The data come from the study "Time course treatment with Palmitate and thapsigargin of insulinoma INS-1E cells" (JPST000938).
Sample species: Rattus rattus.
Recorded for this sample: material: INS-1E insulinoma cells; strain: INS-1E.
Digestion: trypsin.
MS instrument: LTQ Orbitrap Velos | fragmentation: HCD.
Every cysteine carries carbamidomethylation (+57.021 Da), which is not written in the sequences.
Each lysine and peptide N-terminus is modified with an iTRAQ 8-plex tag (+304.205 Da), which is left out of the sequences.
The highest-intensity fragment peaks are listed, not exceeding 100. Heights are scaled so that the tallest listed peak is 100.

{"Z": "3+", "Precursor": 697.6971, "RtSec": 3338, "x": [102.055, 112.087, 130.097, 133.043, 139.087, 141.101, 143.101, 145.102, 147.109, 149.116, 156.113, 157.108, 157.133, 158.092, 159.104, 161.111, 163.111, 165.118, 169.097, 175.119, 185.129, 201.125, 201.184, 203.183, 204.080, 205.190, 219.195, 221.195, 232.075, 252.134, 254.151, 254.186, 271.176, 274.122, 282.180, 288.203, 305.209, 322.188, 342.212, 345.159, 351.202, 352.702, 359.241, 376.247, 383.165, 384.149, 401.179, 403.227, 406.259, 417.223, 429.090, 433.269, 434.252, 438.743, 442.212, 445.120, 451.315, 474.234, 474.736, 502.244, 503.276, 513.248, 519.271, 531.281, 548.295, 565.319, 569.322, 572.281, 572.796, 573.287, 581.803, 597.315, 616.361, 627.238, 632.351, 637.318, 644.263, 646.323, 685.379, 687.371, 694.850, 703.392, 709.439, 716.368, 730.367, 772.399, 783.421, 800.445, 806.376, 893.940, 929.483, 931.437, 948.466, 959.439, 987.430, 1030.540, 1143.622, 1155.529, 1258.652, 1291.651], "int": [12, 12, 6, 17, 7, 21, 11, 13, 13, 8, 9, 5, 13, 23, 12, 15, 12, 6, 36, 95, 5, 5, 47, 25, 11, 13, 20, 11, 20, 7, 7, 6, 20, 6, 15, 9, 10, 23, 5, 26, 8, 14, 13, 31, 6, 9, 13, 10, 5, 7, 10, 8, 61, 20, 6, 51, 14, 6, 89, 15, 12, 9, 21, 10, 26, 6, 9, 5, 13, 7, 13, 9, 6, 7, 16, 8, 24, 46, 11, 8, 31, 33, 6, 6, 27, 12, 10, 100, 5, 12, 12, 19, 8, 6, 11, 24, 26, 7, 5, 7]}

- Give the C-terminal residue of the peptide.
  R, that is, arginine.

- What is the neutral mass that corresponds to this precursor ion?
  Multiplying (m/z − 1.00728) by 3 gives a neutral mass of 2090.069 Da.

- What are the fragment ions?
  {"y1": 175.119, "y2": 288.203, "y3": 359.241, "y4": 519.271, "y5": 632.351, "y6": 703.392, "y7": 800.445, "y8": 929.483, "y9": 1030.540, "y10": 1143.622, "y11": 1258.652, "y13^2": 772.399, "b1": 376.247, "b2": 433.269, "b3": 548.295, "b4^2": 352.702, "b5^2": 417.223, "b6": 948.466, "b6^2": 474.736, "b7^2": 531.281, "b8^2": 581.803, "b9": 1291.651, "b9^2": 646.323, "b10^2": 694.850, "b11^2": 730.367, "y1-H2O": 157.108, "y1-NH3": 158.092, "y2-NH3": 271.176, "y3-NH3": 342.212, "y4-NH3": 502.244, "y7-NH3": 783.421, "b4-NH3": 687.371, "b6-NH3": 931.437, "b8-H2O^2": 572.796, "b8-NH3^2": 573.287, "b9-H2O^2": 637.318, "b14-NH3^2": 893.940, "PA-CO internal": 141.101, "AI-CO internal": 157.133, "PA internal": 169.097, "AI internal": 185.129, "CA-CO internal": 204.080, "CA internal": 232.075, "IC internal": 274.122, "PAI internal": 282.180, "AIC internal": 345.159, "DRE-H2O internal": 383.165, "DRE internal": 401.179, "PAIC internal": 442.212, "PAICA internal": 513.248, "imm. E": 102.055, "imm. R-NH3": 112.087, "imm. C(cam)": 133.043, "cleaved tag": 305.209}

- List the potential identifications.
  AGDREDITEPAICALR
Match probability: 99%

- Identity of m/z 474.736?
  m/z 474.736 represents b6^2, namely the first 6 residues (AGDRED), charge 2+.